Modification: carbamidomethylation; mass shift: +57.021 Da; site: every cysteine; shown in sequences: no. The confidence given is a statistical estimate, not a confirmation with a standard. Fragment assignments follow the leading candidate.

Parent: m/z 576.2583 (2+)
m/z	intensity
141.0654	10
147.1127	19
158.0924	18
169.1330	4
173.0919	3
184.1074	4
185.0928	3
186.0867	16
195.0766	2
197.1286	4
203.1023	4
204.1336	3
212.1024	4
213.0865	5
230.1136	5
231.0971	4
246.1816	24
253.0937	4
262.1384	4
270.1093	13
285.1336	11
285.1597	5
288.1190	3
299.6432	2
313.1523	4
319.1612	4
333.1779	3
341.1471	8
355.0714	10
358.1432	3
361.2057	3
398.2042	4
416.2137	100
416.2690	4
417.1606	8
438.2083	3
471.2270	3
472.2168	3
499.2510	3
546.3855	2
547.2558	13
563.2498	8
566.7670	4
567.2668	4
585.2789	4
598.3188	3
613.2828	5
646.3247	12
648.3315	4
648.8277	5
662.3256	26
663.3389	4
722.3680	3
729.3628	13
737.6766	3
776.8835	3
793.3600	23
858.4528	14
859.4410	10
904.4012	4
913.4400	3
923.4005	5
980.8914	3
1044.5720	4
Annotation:
m/z 147.1127: y1
m/z 262.1384: y2
m/z 319.1612: y3
m/z 416.2137: y4
m/z 547.2558: y5
m/z 646.3247: y6
m/z 793.3600: y7
m/z 230.1136: b3
m/z 398.2042: y4-H2O
m/z 729.3628: y7-CH4SO
m/z 212.1024: b3-H2O
m/z 341.1471: b4-H2O
m/z 270.1093: internal-PGD
m/z 288.1190: internal-GTE
Proposed peptide: AGTEM[Oxidation]VMPGDK (0.70); or AGTEMVM[Oxidation]PGDK (0.30)

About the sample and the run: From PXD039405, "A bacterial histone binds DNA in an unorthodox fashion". The sample: organism: Bdellovibrio bacteriovorus; material: cells; extract: whole cell extract; method: Q Exactive, HCD, 120 min gradient. The proteins had been digested by trypsin. Fragmented using HCD.